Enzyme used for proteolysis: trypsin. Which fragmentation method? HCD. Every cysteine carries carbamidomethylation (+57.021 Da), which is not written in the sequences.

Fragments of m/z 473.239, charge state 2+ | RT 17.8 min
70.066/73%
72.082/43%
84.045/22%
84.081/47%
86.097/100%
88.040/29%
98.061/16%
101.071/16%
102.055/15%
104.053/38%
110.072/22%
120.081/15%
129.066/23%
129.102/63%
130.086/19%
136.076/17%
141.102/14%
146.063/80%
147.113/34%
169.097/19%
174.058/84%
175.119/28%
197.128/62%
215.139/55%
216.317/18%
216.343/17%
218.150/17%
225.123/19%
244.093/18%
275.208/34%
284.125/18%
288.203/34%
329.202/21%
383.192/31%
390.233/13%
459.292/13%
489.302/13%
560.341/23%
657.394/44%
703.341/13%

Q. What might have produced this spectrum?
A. [Acetyl]-MDPAVDKK (almost certain)

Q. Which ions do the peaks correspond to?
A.
- 70.07: imm(P)
- 72.08: imm(V)
- 84.08: imm(K-NH3)
- 88.04: imm(D)
- 104.05: imm(M)
- 129.10: y1-H2O
- 130.09: y1-NH3
- 141.10: int. PA-CO
- 146.06: a1
- 147.11: y1
- 169.10: int. PA
- 174.06: b1
- 275.21: y2
- 284.13: int. DPA
- 329.20: y6 2+
- 383.19: int. DPAV
- 390.23: y3
- 489.30: y4
- 560.34: y5
- 657.39: y6

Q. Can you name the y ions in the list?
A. y1, y2, y3, y4, y5 and y6.

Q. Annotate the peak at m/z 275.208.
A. Peak m/z 275.208 -> y2: the last 2 residues (KK), charge 1+.